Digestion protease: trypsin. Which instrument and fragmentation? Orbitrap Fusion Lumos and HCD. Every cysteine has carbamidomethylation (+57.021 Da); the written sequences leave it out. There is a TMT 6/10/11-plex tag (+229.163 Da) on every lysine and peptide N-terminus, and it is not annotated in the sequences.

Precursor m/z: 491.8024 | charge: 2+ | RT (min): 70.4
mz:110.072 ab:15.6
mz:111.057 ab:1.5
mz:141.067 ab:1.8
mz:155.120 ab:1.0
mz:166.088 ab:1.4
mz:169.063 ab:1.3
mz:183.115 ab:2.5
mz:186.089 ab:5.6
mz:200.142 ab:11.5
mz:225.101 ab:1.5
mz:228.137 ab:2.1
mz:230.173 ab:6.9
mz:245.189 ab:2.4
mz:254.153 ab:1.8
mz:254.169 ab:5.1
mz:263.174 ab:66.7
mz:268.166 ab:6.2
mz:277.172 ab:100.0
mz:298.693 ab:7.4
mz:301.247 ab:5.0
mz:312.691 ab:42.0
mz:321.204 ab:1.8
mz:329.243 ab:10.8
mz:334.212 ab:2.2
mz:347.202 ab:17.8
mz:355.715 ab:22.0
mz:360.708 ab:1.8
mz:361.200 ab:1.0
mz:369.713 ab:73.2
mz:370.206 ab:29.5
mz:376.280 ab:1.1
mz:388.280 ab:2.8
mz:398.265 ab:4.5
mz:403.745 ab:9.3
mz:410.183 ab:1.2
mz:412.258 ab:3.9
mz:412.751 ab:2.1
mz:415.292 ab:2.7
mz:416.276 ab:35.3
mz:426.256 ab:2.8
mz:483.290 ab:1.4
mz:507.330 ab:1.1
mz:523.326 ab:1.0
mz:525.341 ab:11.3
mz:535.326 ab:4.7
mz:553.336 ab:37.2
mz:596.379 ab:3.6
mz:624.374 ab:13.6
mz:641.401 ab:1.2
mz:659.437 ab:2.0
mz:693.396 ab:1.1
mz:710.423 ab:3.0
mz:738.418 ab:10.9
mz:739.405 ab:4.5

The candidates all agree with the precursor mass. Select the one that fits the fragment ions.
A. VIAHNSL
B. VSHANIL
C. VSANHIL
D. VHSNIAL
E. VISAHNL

B (VSHANIL). The counts of b and y ions that match are 2 for A, 9 for B, 6 for C, 3 for D and 2 for E.

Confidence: confident
Assignments:
110.072: H immonium
186.089: int(AN)
200.142: int(NI-CO)
225.101: int(SH)
228.137: int(NI)
230.173: cleaved tag
245.189: y2+
301.247: a1+
312.691: b4++
329.243: b1+
360.708: b5-H2O++
361.200: b5-NH3++
369.713: b5++
388.280: a2+
398.265: b2-H2O+
410.183: int(SHAN)
412.258: y4-H2O+
416.276: b2+
426.256: b6++
483.290: precursor-NH3++
525.341: a3+
535.326: b3-H2O+
553.336: b3+
596.379: a4+
624.374: b4+
710.423: a5+
738.418: b5+